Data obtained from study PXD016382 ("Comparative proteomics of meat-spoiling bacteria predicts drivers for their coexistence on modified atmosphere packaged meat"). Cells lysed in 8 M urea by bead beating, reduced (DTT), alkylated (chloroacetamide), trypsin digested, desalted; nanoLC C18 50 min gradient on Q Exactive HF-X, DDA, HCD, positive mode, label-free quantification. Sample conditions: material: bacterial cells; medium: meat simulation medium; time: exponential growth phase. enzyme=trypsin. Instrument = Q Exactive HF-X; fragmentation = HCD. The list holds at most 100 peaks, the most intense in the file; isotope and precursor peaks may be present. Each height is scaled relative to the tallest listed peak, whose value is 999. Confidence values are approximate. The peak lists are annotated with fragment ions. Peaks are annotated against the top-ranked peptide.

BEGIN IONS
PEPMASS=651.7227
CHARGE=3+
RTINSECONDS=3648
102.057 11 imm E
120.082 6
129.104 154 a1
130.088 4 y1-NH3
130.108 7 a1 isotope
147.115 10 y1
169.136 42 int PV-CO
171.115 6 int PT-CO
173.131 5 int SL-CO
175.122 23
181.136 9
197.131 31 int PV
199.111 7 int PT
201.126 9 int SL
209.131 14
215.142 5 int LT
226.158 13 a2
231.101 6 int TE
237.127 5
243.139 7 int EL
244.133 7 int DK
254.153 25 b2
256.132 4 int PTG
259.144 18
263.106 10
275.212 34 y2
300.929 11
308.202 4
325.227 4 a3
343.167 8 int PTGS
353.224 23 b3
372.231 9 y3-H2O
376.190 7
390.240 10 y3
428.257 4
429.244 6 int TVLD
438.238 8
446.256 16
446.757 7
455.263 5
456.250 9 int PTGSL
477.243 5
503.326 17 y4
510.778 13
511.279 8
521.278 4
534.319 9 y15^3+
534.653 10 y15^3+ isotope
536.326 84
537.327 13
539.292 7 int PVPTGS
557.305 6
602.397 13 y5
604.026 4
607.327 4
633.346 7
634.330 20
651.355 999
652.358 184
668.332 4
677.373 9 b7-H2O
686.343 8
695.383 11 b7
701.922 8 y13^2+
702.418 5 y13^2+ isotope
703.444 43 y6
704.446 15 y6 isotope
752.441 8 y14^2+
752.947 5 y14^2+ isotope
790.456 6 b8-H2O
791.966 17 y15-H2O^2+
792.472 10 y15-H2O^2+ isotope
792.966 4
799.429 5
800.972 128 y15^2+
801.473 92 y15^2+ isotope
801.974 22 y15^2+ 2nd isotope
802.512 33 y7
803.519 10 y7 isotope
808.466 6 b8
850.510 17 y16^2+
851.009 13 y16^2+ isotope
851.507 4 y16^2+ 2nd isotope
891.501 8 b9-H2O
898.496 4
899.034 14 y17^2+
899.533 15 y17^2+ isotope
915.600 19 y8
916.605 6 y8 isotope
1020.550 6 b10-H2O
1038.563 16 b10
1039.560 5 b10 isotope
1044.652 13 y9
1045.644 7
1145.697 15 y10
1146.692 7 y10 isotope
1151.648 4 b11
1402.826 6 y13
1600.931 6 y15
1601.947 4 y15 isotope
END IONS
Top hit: [Carbamidomethyl]-VPVPTGSLTELVTVLDKK
Match confidence: 70%
Lower-ranked matches: something else (30%)
Measured neutral mass: 1952.146 Da